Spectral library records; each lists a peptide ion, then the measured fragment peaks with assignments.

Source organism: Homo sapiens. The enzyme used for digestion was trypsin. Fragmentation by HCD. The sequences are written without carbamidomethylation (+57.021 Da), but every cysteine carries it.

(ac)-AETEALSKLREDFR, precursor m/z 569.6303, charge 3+
114.06 | 10% [b1]; 119.05 | 1%; 120.08 | 2% [immonium F]; 129.10 | 1%; 136.08 | 16%
175.12 | 5% [y1]; 178.09 | 4%; 185.09 | 3%; 190.10 | 1%; 195.08 | 2%
199.18 | 1%; 203.10 | 3% [internal-ET-CO]; 209.10 | 2%; 213.09 | 4% [internal-ET-H2O]; 223.11 | 8%
231.10 | 4% [internal-ET]; 233.09 | 2%; 243.10 | 11% [b2]; 251.10 | 5%; 298.14 | 2%
302.14 | 1% [internal-TEA]; 304.18 | 1% [y2-H2O]; 305.16 | 2% [y2-NH3]; 310.18 | 2%; 316.15 | 1% [a3]
322.19 | 100% [y2]; 326.14 | 9% [b3-H2O]; 332.16 | 1%; 342.13 | 2%; 344.15 | 6% [b3]
401.18 | 1% [internal-RED]; 413.17 | 2%; 437.22 | 1% [y3]; 455.18 | 9% [b4-H2O]; 473.19 | 5% [b4]
482.28 | 1% [y7^2]; 488.93 | 5% [y12^3]; 514.27 | 1% [internal-LRED]; 519.94 | 3%; 525.79 | 6% [y8^2]
525.94 | 7%; 526.28 | 10%; 531.95 | 3% [y13^3]; 544.22 | 5% [b5]; 557.96 | 1%
563.63 | 5% [p-H2O^3]; 563.96 | 7% [p-NH3^3]; 571.32 | 1% [b10^2]; 572.30 | 1%; 575.11 | 4%
582.33 | 7% [y9^2]; 617.85 | 16% [y10^2]; 627.82 | 2%; 636.82 | 1%; 642.36 | 1%
673.37 | 1% [y11-H2O^2]; 673.87 | 1% [y11-H2O^2 13C]; 679.30 | 6%; 682.37 | 14% [y11^2]; 684.35 | 2% [b12-H2O^2]
684.85 | 2% [b12-H2O^2 13C]; 688.20 | 3%; 693.35 | 23% [b12^2]; 728.83 | 10%; 729.32 | 9%
730.39 | 1%; 732.90 | 19% [y12^2]; 742.36 | 3%; 763.85 | 1%; 768.42 | 1%
772.35 | 8%; 772.85 | 8%; 777.35 | 1%; 788.41 | 4% [y13-H2O^2]; 797.42 | 6% [y13^2]
797.92 | 7% [y13^2 13C]; 801.28 | 1%; 842.48 | 4%; 906.49 | 2%; 913.51 | 9%
1042.55 | 6%; 1054.42 | 2%; 1143.60 | 6%; 1272.65 | 2%
Assignment confidence: 0.99